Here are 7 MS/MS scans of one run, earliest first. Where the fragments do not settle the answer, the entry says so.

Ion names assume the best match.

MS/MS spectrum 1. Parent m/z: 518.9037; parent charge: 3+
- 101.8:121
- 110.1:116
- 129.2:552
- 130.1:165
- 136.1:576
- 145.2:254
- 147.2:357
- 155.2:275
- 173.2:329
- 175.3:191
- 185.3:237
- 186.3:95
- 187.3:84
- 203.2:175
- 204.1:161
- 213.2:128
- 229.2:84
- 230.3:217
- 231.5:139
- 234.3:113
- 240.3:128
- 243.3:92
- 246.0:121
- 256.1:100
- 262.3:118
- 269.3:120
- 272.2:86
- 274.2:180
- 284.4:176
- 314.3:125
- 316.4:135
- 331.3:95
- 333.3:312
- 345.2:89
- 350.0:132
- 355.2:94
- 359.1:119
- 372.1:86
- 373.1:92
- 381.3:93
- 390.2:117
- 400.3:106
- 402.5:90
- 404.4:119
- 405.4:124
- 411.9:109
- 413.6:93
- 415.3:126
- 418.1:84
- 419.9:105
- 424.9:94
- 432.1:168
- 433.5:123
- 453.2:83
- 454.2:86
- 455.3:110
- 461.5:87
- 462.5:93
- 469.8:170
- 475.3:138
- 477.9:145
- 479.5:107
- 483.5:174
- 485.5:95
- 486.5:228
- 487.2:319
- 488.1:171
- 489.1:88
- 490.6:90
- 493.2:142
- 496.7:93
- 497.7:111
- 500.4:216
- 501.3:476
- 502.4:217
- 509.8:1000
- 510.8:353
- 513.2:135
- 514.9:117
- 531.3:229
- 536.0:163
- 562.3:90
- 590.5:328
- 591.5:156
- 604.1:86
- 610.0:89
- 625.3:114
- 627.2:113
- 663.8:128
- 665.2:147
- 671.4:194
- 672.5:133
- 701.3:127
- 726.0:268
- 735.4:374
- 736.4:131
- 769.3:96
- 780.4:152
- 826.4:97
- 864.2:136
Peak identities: 147.2 [y1 +K] | 665.2 [y6] | 333.3 [y6++] | 509.8 [b9++] | 129.2 [y1-H2O] | 136.1 [immonium Y]
Likeliest peptide: GKPSEQVYEGC(cam)DGK at M+1 - 0.85; VTDVMLC(cam)AGEMSGGK - 0.05
The evidence is split between these peptides.
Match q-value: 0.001
From protein: Sterile alpha motif domain-containing protein 7 (Samd7, Q8C8Y5)
Residues: 278-291

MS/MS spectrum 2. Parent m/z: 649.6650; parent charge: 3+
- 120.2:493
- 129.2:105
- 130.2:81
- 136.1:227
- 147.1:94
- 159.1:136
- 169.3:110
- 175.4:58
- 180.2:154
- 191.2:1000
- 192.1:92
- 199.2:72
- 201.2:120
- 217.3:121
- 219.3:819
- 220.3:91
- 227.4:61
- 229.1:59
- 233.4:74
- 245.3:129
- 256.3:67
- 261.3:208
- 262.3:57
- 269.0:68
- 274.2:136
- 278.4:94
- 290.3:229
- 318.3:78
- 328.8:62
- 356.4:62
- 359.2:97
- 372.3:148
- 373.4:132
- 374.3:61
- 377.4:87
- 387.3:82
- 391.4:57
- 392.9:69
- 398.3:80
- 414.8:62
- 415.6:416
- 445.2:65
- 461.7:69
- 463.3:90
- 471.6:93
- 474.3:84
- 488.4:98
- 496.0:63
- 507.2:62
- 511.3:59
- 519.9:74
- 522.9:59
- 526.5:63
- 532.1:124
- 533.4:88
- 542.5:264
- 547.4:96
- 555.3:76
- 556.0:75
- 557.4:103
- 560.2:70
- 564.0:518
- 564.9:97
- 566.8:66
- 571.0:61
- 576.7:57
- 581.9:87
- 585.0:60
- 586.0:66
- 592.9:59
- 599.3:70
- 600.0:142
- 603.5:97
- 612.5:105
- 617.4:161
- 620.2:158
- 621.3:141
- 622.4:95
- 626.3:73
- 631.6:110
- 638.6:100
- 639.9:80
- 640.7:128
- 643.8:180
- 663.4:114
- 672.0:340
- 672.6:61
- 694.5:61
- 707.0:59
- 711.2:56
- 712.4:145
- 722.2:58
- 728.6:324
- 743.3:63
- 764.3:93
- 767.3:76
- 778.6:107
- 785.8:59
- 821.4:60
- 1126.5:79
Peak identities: 147.1 [y1 +K] | 318.3 [y2 +K(carb)] | 415.6 [y3 +P] | 564.0 [y9++] | 672.0 [y11++ +TD] | 728.6 [y12++ +I] | 219.3 [b2 +AF] | 290.3 [b3 +A] | 377.4 [b4 +S] | 821.4 [b8] | 767.3 [b14++] | 129.2 [y1-H2O] | 638.6 [y5-H2O] | 201.2 [b2-H2O] | 474.3 [b5-H2O] | 191.2 [a2] | 120.2 [immonium F]
Likeliest peptide: AFASDITDPEEDKIPK(carb)K - 0.85
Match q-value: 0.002
From protein: S-arrestin (Sag, P20443)
Residues: 152-168

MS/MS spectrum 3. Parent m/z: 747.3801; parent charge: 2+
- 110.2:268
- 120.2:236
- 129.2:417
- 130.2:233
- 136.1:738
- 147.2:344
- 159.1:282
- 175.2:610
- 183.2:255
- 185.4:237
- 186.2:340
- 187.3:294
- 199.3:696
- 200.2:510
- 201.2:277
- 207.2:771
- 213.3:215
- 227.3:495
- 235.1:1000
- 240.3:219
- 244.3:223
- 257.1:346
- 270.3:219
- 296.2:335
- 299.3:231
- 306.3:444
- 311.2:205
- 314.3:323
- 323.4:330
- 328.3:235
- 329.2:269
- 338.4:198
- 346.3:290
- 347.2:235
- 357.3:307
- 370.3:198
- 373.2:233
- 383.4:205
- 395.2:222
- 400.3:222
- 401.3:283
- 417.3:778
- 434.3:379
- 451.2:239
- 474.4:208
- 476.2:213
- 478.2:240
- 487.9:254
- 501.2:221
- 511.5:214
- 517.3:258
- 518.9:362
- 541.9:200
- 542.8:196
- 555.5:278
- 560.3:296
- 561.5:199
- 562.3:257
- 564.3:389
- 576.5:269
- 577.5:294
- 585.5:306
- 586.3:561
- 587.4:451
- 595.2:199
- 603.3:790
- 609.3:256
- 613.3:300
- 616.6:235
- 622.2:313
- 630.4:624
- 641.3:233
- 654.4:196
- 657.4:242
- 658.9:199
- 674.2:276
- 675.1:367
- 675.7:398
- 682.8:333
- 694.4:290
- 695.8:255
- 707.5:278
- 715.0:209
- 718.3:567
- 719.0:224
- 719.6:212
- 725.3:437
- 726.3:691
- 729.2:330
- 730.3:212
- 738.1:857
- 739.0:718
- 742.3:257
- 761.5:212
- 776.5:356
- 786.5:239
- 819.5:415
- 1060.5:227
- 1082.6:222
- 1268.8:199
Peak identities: 175.2 [y1 +R] | 346.3 [y2 +K(carb)] | 417.3 [y3 +A] | 603.3 [y4 +W] | 718.3 [y5 +D] | 819.5 [y6 +T] | 630.4 [y10++] | 235.1 [b2 +AY] | 306.3 [b3 +A] | 434.3 [b4 +Q] | 562.3 [b5 +Q] | 776.5 [b7 +LT] | 328.3 [y2-H2O] | 329.2 [y2-NH3] | 400.3 [y3-NH3] | 585.5 [y4-H2O] | 657.4 [b6-H2O] | 207.2 [a2] | 1060.5 [y8 or b9-NH3] | 738.1 [precursor-H2O++] | 136.1 [immonium Y] | 159.1 [immonium W]
Likeliest peptide: AYAQQLTDWAK(carb)R - 0.90
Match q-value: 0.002
From protein: Protein kinase C and casein kinase substrate in neurons protein 1 (Pacsin1, Q61644)
Residues: 52-63

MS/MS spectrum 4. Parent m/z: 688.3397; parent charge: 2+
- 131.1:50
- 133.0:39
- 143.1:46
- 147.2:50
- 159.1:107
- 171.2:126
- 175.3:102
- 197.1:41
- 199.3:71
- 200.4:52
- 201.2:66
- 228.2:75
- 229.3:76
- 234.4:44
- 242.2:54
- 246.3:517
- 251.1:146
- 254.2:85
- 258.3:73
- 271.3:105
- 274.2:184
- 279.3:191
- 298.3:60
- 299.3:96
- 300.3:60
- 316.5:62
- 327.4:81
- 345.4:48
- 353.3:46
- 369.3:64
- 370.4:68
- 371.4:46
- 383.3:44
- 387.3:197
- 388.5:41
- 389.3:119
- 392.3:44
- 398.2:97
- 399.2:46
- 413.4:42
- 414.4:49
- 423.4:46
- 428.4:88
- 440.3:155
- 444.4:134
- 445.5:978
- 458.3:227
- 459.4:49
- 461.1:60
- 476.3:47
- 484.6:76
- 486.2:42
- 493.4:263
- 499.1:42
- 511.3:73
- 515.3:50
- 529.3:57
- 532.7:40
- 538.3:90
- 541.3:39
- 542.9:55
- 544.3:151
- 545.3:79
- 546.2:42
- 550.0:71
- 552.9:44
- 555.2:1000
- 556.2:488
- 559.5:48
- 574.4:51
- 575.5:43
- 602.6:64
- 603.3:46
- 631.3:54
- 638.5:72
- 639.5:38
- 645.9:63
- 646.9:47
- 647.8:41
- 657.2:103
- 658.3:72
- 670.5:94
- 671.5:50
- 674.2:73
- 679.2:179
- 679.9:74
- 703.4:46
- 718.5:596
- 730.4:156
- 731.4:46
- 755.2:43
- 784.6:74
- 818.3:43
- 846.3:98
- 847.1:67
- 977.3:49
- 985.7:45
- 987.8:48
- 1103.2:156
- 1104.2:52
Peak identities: 175.3 [y1 +R] | 555.2 [y4 +PPW] | 718.5 [y5 +Y] | 846.3 [y6 +Q] | 387.3 [b4] | 529.3 [b6 +AA] | 657.2 [b7 +Q] | 538.3 [y4-NH3] | 254.2 [b3-H2O] | 369.3 [b4-H2O] | 511.3 [b6-H2O] | 131.1 [a2] | 440.3 [b5-H2O or y3-H2O] | 458.3 [y3 or b5] | 679.2 [precursor-H2O++] | 388.5 [b4 isotope] | 556.2 [y4 isotope] | 847.1 [y6 isotope]
Likeliest peptide: ASLDAAQYPPWR at M+1 - 0.85; ASLDAAQ(deam)YPPWR - 0.05
Either deamidation, or the instrument picked a heavier isotope.
From protein: Rod outer segment membrane protein 1 (Rom1, P32958)
Residues: 86-97

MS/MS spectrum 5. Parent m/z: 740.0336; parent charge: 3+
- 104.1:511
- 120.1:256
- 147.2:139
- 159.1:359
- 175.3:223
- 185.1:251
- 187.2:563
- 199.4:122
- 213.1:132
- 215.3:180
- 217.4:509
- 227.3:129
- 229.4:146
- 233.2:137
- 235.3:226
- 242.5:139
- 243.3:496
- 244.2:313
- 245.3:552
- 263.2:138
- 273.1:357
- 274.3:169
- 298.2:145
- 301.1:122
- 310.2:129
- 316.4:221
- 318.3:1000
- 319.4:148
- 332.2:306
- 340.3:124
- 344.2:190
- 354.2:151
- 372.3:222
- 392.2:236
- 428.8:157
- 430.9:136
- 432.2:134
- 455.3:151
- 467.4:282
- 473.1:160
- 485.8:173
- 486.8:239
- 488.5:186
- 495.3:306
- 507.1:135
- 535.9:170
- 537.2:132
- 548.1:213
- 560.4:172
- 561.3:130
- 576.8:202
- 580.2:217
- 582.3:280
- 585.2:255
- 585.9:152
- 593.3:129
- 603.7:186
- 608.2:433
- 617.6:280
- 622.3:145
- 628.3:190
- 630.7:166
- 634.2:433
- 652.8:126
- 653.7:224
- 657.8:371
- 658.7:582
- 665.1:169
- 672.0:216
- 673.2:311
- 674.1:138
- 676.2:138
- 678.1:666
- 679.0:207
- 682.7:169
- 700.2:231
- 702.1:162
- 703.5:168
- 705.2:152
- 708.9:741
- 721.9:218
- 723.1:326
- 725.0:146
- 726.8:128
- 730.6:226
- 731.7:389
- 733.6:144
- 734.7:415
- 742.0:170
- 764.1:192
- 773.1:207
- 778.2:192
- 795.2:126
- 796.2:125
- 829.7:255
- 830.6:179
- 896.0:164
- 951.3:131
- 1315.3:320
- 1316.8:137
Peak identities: 147.2 [y1 +K] | 372.3 [y3 +KP] | 488.5 [y8++] | 657.8 [y11++ +PEL] | 829.7 [y14++ +NQT] | 634.2 [y16+++ +LE] | 678.1 [y17+++ +M] | 187.2 [b2 +DA] | 318.3 [b3 +M] | 560.4 [b5 +LE] | 227.3 [y2-NH3] | 159.1 [a2] | 104.1 [immonium M] | 120.1 [immonium F]
Likeliest peptide: DAMLENQTPELFQDVNKPK at M+1 - 0.70; DAMLENQTPELFQ(deam)DVNKPK - 0.10
Either deamidation, or the instrument picked a heavier isotope.
From protein: Fatty acid synthase (Fasn, P19096)
Residues: 1970-1988

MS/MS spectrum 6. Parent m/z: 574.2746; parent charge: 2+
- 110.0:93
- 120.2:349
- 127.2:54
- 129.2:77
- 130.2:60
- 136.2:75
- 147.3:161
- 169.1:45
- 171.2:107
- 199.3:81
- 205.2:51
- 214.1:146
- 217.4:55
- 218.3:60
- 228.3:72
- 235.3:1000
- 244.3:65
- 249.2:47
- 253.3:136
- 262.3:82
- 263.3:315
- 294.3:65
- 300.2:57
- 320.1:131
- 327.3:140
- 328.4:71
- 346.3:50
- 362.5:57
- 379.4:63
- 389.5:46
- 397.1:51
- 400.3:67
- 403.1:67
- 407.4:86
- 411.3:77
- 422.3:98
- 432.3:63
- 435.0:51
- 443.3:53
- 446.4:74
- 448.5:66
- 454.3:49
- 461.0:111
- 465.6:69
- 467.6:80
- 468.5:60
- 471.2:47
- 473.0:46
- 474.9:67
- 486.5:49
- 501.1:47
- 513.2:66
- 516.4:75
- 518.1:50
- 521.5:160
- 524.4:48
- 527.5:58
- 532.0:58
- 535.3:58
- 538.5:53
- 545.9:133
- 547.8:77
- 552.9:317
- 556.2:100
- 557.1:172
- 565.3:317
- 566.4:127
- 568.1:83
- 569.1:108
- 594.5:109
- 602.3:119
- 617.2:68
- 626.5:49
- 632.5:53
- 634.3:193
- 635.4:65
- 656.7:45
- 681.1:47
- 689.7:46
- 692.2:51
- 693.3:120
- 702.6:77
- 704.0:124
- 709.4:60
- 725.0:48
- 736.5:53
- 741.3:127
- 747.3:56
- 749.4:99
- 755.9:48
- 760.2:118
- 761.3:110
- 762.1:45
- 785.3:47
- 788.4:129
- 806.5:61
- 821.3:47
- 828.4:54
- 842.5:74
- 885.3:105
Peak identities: 147.3 [y1 +K] | 294.3 [y2 +F] | 594.5 [y4 +EK(carb)] | 263.3 [b2 +DF] | 407.4 [b4 +GS] | 129.2 [y1-H2O] | 235.3 [a2] | 565.3 [precursor-H2O++] | 120.2 [immonium F]
Likeliest peptide: DFGSFEK(carb)FK - 0.85
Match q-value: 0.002
From protein: Superoxide dismutase [Mn], mitochondrial (Sod2, P09671)
Residues: 124-132

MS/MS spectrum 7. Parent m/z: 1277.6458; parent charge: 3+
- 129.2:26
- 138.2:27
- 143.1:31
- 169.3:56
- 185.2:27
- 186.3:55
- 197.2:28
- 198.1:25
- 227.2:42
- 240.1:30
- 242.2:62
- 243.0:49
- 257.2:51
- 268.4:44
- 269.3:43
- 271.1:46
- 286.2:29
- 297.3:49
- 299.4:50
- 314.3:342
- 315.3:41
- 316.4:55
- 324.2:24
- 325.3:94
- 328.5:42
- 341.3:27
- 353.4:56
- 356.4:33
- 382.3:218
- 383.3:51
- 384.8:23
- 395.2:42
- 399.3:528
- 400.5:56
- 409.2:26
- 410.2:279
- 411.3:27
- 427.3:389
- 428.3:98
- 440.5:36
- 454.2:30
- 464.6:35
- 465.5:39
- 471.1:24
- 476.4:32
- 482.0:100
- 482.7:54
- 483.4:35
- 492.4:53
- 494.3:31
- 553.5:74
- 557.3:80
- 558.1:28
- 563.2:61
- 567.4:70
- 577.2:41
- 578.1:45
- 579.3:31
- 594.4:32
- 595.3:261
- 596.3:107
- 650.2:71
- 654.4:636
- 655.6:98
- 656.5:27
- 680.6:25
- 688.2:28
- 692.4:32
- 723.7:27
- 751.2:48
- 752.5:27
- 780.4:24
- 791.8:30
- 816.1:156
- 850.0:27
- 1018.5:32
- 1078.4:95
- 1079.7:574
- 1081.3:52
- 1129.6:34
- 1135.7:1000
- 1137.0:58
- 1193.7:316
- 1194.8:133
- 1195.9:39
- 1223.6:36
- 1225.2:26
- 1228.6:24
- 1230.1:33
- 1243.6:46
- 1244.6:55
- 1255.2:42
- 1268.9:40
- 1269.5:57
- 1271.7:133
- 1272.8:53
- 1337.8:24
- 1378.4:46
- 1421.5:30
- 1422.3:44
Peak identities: 557.3 [y5] | 654.4 [y6 +P] | 1337.8 [y13] | 816.1 [y16++ +PPV] | 1193.7 [y23++] | 1079.7 [y32+++] | 1135.7 [y34+++ +PA] | 129.2 [b2 +AG] | 257.2 [b3 +Q] | 314.3 [b4 +G] | 427.3 [b5 +I] | 595.3 [b7 +PA] | 692.4 [b8 +P] | 410.2 [b5-NH3] | 399.3 [a5] | 1271.7 [precursor-H2O+++] | 411.3 [b5-NH3 isotope] | 428.3 [b5 isotope] | 558.1 [y5 isotope] | 596.3 [b7 isotope]
Likeliest peptide: AGQGIPAPPEASPTAVPEPSTPFPPVLASGMSHPPPTSR at M+1 - 0.30

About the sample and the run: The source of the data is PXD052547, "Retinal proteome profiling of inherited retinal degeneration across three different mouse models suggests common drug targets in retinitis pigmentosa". Sample from Mus musculus. Experimental condition: material: retina; genotype: RhoP23H/WT heterozygous; health: retinitis pigmentosa model (autosomal dominant). Cleavage enzyme: trypsin. Run on Orbitrap Fusion Lumos, fragmented with HCD. Expect fragment mass errors of up to 0.5 m/z.